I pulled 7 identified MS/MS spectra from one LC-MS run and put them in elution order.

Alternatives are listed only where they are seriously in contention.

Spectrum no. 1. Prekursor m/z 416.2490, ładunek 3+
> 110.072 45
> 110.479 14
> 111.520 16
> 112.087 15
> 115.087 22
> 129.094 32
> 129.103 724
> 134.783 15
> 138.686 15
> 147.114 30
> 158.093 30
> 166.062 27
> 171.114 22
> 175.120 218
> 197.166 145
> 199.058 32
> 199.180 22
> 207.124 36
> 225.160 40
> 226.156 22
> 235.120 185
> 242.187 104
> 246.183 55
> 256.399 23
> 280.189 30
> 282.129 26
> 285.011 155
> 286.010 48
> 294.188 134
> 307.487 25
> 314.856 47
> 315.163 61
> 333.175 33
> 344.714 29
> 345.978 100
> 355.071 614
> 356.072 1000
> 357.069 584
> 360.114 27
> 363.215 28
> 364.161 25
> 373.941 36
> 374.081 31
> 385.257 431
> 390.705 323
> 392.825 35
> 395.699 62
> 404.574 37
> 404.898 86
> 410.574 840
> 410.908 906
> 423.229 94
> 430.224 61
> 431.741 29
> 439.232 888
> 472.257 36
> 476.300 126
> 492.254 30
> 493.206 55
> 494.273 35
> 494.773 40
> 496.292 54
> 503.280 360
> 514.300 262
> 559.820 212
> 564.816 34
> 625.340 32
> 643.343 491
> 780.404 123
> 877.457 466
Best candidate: KLKPHEEPLR (high, 99%)
Elemental formula: C56H95N17O15; Precursor error: +4.7 ppm; Cleavages seen: 8 of 9; Protein's organism: Homo sapiens
Fragment matches: 110.072 is imm. H, 112.087 is imm. R-NH3, 158.093 is y1-NH3, 175.120 is y1, 207.124 is internal PH-CO, 225.160 is b2-NH3, 226.156 is internal KP, 235.120 is internal PH, 242.187 is b2, 294.188 is b5-NH3++, 363.215 is internal KPH, 364.161 is internal PHE, 385.257 is y3, 390.705 is y6++, 410.574 is parent-NH3+++, 410.908 is parent-NH3+++ 13C, 423.229 is b7-NH3++, 430.224 is y7-H2O++, 431.741 is b7++, 439.232 is y7++, 476.300 is internal LKPH, 493.206 is internal PHEE, 494.273 is y8-H2O++, 494.773 is y8-H2O++ 13C, 496.292 is y4-H2O, 503.280 is y8++, 514.300 is y4, 559.820 is y9++, 643.343 is y5, 780.404 is y6, 877.457 is y7

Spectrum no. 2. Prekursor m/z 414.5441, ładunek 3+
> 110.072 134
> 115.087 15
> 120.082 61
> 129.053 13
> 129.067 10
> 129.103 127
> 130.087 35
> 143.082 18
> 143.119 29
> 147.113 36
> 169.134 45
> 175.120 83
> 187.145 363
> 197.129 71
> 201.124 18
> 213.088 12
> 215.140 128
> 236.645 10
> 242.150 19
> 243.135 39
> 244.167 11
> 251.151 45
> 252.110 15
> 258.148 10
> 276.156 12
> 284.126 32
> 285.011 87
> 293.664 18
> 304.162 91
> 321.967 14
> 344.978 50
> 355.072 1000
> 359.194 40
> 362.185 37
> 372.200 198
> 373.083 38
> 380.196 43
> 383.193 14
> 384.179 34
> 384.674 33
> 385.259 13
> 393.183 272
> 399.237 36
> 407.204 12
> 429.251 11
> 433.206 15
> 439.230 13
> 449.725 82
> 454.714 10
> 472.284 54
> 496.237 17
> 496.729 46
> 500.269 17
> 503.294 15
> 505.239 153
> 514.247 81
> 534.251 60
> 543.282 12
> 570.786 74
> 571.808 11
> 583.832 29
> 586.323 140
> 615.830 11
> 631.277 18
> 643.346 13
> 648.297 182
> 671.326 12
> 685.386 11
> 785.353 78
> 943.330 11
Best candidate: TLEIHNTEER (high, 99%)
Elemental formula: C51H84N16O20; Precursor error: +4.6 ppm; Cleavages seen: 9 of 9; Protein's organism: Homo sapiens
Fragment matches: 110.072 is imm. H, 175.120 is y1, 187.145 is a2, 197.129 is b2-H2O, 215.140 is b2, 243.135 is internal LE, 251.151 is internal IH, 252.110 is internal HN, 304.162 is y2, 362.185 is internal EIH-H2O, 380.196 is internal EIH, 384.179 is y6-H2O++, 384.674 is y6-NH3++, 393.183 is y6++, 433.206 is y3, 449.725 is y7++, 505.239 is y8-H2O++, 514.247 is y8++, 534.251 is y4, 570.786 is y9++, 631.277 is y5-NH3, 648.297 is y5, 785.353 is y6

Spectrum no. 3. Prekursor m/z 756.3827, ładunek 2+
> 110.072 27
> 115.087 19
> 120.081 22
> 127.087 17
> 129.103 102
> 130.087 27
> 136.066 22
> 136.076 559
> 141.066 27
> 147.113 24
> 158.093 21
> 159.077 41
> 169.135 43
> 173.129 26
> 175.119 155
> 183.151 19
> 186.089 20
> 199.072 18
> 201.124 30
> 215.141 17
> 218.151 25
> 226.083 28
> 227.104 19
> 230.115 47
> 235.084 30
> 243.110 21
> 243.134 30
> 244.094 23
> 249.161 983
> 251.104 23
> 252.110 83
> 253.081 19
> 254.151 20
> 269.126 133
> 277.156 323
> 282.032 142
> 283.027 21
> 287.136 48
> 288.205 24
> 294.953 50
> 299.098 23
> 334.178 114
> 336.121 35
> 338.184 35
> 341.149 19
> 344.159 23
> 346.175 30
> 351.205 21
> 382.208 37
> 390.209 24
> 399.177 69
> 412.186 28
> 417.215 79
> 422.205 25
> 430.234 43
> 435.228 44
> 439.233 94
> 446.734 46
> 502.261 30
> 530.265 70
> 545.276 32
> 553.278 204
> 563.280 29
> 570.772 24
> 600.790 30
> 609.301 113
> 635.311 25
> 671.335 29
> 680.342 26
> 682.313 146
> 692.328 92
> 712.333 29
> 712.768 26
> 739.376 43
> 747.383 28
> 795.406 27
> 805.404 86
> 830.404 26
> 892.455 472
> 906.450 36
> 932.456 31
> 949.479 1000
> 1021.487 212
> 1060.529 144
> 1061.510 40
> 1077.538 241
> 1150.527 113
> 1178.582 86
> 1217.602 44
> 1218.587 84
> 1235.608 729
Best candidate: YIGTQGPLENTYR (high, 99%)
Elemental formula: C67H102N18O22; Precursor error: +6.1 ppm; Cleavages seen: 11 of 12; Protein's organism: Homo sapiens
Fragment matches: 136.076 is imm. Y, 141.066 is internal GT-H2O, 158.093 is y1-NH3, 159.077 is internal GT, 175.119 is y1, 186.089 is internal QG, 215.141 is internal LE-CO, 226.083 is internal EN-H2O, 230.115 is internal TQ, 243.134 is internal LE, 244.094 is internal EN, 249.161 is a2, 269.126 is internal GTQ-H2O, 277.156 is b2, 287.136 is internal GTQ, 334.178 is b3, 338.184 is y2, 344.159 is internal GTQG, 417.215 is b4-H2O, 422.205 is y3-NH3, 435.228 is b4, 439.233 is y3, 446.734 is y7++, 530.265 is y9-H2O++, 545.276 is b5-H2O, 553.278 is y4, 563.280 is b5, 609.301 is y11-H2O++, 682.313 is y5, 747.383 is parent-H2O++, 795.406 is y6, 892.455 is y7, 932.456 is y8-NH3, 949.479 is y8, 1077.538 is y9, 1178.582 is y10, 1217.602 is y11-H2O, 1218.587 is y11-NH3, 1235.608 is y11

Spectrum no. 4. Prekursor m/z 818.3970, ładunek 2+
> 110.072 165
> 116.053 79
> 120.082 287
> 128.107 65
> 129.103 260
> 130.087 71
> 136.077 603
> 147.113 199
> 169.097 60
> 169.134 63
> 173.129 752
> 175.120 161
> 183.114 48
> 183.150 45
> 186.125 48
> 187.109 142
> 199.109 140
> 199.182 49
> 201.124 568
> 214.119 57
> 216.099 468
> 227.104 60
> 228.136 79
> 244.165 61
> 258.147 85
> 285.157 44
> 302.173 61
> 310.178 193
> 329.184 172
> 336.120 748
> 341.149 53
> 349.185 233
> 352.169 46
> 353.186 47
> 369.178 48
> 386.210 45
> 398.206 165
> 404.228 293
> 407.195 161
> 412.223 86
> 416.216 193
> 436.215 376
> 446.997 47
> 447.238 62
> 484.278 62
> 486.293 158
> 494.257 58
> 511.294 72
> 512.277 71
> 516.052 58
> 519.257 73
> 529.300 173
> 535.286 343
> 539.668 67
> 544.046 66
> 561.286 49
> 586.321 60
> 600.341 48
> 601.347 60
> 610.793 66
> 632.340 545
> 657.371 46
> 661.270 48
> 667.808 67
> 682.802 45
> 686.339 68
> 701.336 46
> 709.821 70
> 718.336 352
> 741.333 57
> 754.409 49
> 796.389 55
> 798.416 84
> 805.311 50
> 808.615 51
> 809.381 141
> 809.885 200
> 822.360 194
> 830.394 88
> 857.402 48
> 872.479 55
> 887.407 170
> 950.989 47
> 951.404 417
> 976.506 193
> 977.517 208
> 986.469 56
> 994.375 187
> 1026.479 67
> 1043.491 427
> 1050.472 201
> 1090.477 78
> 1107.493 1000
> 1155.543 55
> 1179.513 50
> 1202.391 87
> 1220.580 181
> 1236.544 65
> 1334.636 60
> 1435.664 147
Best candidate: TVTNLGVENM[+15.9949]NHYK (high, 99%)
Elemental formula: C69H110N20O24S; Precursor error: +4.4 ppm; Cleavages seen: 11 of 13; Protein's organism: Homo sapiens
Fragment matches: 110.072 is imm. H, 129.103 is y1-H2O, 130.087 is y1-NH3, 136.077 is imm. Y, 147.113 is y1, 173.129 is a2, 183.114 is b2-H2O, 201.124 is b2, 216.099 is internal TN, 228.136 is internal NL, 285.157 is internal NLG, 302.173 is b3, 310.178 is y2, 329.184 is internal TNL, 398.206 is b4-H2O, 416.216 is b4, 447.238 is y3, 511.294 is b5-H2O, 512.277 is b5-NH3, 529.300 is b5, 561.286 is y4, 586.321 is b6, 610.793 is y10++, 667.808 is y11++, 686.339 is y12-CH4SO++, 709.821 is y12-NH3++, 718.336 is y12++, 809.885 is parent-NH3++, 822.360 is y6, 887.407 is y7-CH4SO, 951.404 is y7, 986.469 is y8-CH4SO, 1043.491 is y9-CH4SO, 1050.472 is y8, 1090.477 is y9-NH3, 1107.493 is y9, 1220.580 is y10, 1435.664 is y12

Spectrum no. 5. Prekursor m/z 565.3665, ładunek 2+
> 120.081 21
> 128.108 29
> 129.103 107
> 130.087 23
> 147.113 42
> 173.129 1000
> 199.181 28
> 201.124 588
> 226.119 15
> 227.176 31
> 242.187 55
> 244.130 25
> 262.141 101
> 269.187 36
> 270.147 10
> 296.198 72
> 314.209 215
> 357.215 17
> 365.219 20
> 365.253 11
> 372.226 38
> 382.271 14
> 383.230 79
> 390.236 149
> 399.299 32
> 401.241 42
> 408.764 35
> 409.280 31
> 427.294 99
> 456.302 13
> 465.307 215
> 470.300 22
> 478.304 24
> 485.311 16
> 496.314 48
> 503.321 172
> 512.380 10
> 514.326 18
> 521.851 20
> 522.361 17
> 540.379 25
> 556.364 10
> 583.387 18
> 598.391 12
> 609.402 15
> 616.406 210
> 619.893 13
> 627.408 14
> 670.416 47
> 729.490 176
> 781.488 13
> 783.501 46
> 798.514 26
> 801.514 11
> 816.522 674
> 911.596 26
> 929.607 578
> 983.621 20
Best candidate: SIISLLLKDK (high, 99%)
Elemental formula: C52H96N12O15; Precursor error: +5.9 ppm; Cleavages seen: 9 of 9; Protein's organism: Homo sapiens
Fragment matches: 129.103 is y1-H2O, 130.087 is y1-NH3, 147.113 is y1, 173.129 is a2, 199.181 is internal II-CO, 201.124 is b2, 227.176 is internal II, 242.187 is internal LK, 244.130 is y2-H2O, 262.141 is y2, 296.198 is b3-H2O, 314.209 is b3, 357.215 is internal LKD, 365.253 is y6++, 372.226 is y3-H2O, 383.230 is b4-H2O, 390.236 is y3, 401.241 is b4, 408.764 is y7++, 427.294 is internal IISL, 456.302 is y8-H2O++, 465.307 is y8++, 470.300 is internal LLKD, 485.311 is y4-H2O, 496.314 is b5-H2O, 503.321 is y4, 514.326 is b5, 521.851 is y9++, 556.364 is parent-H2O++, 598.391 is y5-H2O, 609.402 is b6-H2O, 616.406 is y5, 627.408 is b6, 729.490 is y6, 798.514 is y7-H2O, 816.522 is y7, 911.596 is y8-H2O, 929.607 is y8, 983.621 is b9

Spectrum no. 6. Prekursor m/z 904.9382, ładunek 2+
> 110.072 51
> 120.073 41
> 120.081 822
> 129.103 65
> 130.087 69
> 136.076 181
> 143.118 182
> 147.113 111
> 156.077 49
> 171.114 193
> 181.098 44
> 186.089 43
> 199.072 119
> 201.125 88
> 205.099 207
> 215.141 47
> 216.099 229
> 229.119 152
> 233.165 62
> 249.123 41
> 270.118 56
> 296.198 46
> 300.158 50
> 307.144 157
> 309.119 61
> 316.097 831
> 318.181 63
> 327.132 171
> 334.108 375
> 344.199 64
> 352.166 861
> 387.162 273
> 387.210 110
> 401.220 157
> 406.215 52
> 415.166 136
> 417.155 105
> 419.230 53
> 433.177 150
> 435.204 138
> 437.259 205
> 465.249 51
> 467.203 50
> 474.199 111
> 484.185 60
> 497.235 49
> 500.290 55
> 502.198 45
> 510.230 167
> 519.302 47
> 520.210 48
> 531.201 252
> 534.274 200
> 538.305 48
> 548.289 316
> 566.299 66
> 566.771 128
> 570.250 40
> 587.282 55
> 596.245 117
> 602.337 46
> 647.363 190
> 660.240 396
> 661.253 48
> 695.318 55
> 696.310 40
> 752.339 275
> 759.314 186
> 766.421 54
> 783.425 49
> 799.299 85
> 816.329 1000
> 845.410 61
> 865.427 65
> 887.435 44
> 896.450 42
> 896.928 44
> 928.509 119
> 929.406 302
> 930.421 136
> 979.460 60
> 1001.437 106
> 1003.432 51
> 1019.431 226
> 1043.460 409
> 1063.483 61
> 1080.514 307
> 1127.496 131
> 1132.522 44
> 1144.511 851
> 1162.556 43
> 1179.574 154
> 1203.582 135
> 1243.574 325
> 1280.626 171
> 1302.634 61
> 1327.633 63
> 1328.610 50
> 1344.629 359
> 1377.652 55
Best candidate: FGFLTVTNLGVENM[+15.9949]NH (high, 99%)
Elemental formula: C80H121N21O25S; Precursor error: +3.1 ppm; Cleavages seen: 14 of 15; Protein's organism: Homo sapiens
Fragment matches: 110.072 is imm. H, 120.081 is imm. F, 143.118 is internal LG-CO, 156.077 is y1, 171.114 is internal LG, 201.125 is internal TV, 205.099 is b2, 215.141 is internal LT, 216.099 is internal TN, 229.119 is internal VE, 270.118 is y2, 318.181 is internal GFL, 352.166 is b3, 417.155 is y3, 419.230 is internal GFLT, 437.259 is a4, 465.249 is b4, 467.203 is y4-CH4SO, 531.201 is y4, 538.305 is a5, 548.289 is b5-H2O, 566.299 is b5, 596.245 is y5-CH4SO, 647.363 is b6-H2O, 660.240 is y5, 752.339 is y7-CH4SO, 759.314 is y6, 766.421 is b7, 799.299 is y7-NH3, 816.329 is y7, 929.406 is y8, 979.460 is y9-CH4SO, 1043.460 is y9, 1080.514 is y10-CH4SO, 1127.496 is y10-NH3, 1144.511 is y10, 1179.574 is y11-CH4SO, 1243.574 is y11, 1280.626 is y12-CH4SO, 1344.629 is y12

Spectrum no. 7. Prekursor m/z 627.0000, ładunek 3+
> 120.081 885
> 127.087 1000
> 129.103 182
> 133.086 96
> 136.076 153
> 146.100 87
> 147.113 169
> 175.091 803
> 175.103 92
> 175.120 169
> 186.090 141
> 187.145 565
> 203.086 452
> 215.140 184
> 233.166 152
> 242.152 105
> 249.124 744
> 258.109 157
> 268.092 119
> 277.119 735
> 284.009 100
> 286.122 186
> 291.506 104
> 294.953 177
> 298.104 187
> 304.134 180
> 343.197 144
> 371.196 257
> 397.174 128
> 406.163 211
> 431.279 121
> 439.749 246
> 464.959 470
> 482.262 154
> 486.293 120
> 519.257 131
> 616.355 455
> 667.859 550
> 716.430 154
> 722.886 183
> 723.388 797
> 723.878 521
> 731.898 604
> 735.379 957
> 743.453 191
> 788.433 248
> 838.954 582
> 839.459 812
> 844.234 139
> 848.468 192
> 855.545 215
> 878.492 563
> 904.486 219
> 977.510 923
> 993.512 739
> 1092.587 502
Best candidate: AMTIQELVDYVNARQK (high, 99%)
Elemental formula: C81H135N23O26S; Precursor error: +6.0 ppm; Cleavages seen: 11 of 15; Protein's organism: Homo sapiens
Fragment matches: 129.103 is y1-H2O, 136.076 is imm. Y, 147.113 is y1, 175.091 is a2, 203.086 is b2, 286.122 is b3-H2O, 304.134 is b3, 371.196 is internal IQE, 431.279 is y3, 439.749 is y7++, 616.355 is y5, 667.859 is y11++, 722.886 is y12-H2O++, 723.388 is y12-NH3++, 731.898 is y12++, 788.433 is y13++, 838.954 is y14++, 839.459 is y14++ 13C, 878.492 is y7, 904.486 is y15++, 993.512 is y8, 1092.587 is y9

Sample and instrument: The analysed material came from Homo sapiens. MS2 fragmentation method: HCD.